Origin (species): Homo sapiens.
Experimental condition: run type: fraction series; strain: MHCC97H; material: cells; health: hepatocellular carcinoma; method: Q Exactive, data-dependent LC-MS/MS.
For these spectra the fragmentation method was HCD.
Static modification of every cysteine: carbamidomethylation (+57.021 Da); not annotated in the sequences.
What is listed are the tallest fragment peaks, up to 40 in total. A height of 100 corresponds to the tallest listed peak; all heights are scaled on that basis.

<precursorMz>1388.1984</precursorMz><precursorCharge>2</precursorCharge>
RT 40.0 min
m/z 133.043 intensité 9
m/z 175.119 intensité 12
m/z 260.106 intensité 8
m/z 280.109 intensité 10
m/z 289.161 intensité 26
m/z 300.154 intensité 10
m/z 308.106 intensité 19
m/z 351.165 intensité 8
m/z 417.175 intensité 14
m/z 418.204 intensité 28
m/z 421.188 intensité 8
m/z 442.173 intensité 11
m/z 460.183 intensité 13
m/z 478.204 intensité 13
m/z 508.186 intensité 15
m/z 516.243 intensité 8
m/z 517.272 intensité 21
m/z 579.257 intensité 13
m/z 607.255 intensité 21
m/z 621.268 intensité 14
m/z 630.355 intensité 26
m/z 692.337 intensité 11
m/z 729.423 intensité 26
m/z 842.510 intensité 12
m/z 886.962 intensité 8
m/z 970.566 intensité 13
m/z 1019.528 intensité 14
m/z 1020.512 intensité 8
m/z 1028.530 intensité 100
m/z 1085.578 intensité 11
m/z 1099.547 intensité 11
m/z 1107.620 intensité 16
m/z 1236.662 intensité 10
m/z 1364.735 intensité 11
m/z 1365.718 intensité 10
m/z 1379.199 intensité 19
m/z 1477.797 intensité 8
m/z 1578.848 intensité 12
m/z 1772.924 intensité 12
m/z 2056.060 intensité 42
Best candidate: EAVCFIPGEGHTLQEHQIVLVEGGR
Chance of being right: 99%
Alternatives: n/a
Formula: C121H191N35O38S
Error: +0.4 ppm
Intensity explained: 83%
Protein match: Small ribosomal subunit protein uS12m (MRPS12, O15235)
Residues whose order the peaks leave open: E1-V3, P7-E9, G10-H11
What each peak is: 133.043 = immonium C(cam); 175.119 = y1; 260.106 = internal VC; 280.109 = internal CF-CO; 289.161 = y3; 300.154 = b3; 308.106 = internal CF; 418.204 = y4; 421.188 = internal CFI; 442.173 = b4-H2O; 460.183 = b4; 478.204 = internal PGEGH; 517.272 = y5; 579.257 = a5; 607.255 = b5; 630.355 = y6; 729.423 = y7; 842.510 = y8; 886.962 = y16++; 970.566 = y9; 1019.528 = y19-H2O++; 1028.530 = y19++; 1107.620 = y10; 1236.662 = y11; 1364.735 = y12; 1379.199 = prec-H2O++; 1477.797 = y13; 1578.848 = y14; 1772.924 = y16; 2056.060 = y19